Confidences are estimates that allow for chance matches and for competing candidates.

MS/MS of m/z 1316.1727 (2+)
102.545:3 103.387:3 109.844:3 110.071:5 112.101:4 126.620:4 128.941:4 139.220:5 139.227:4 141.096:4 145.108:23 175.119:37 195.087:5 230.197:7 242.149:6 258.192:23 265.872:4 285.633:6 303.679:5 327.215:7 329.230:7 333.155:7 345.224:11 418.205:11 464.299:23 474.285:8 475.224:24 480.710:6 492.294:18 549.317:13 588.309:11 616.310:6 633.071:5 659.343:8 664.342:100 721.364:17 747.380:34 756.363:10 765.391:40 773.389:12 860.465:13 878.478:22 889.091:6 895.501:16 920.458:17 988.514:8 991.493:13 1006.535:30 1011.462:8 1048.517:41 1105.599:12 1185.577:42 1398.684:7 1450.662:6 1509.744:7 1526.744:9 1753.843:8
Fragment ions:
- y1, 175.119
- y4, 418.205
- y5, 475.224
- y6, 588.309
- y7, 659.343
- y8, 773.389
- y9, 920.458
- y10, 991.493
- y11, 1048.517
- y12, 1185.577
- y14, 1398.684
- y15, 1526.744
- b1, 258.192
- b2, 345.224
- b3, 492.294
- b4, 549.317
- b5, 664.342
- b6, 765.391
- b7, 878.478
- b8, 1006.535
- b9, 1105.599
- y8-NH3, 756.363
- b2-H2O, 327.215
- b3-H2O, 474.285
- b6-H2O, 747.380
- b7-H2O, 860.465
- b8-H2O, 988.514
- a1, 230.197
- a3, 464.299
- int HG, 195.087
- int LQ, 242.149
- int AFN, 333.155
- immonium H, 110.071
- tag ion, 145.108
Peptide call: [+144.1021]-LSFGDTLQVQNVHGAFNALGGADR
Certainty: 0.99
Could also be: none in contention
Modifications: an iTRAQ 4-plex tag on the N-terminus; Elemental formula: C112[13C]3H179N34[15N]O36; Theoretical neutral mass: 2630.3323 Da; Explained intensity: 83%; Bond coverage: 20 of 23; Organism: Mus musculus; Observed mass: 2630.331 Da; Order not shown by the fragments: N11-V12, G21-D23

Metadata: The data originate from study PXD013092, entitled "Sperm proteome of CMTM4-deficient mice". The biological source of the sample is Mus musculus. Experimental condition: material: sperm; itraq mix: Cmtm4 knockout and wild type. Proteolytic enzyme: trypsin. The instrument in this experiment was Q Exactive.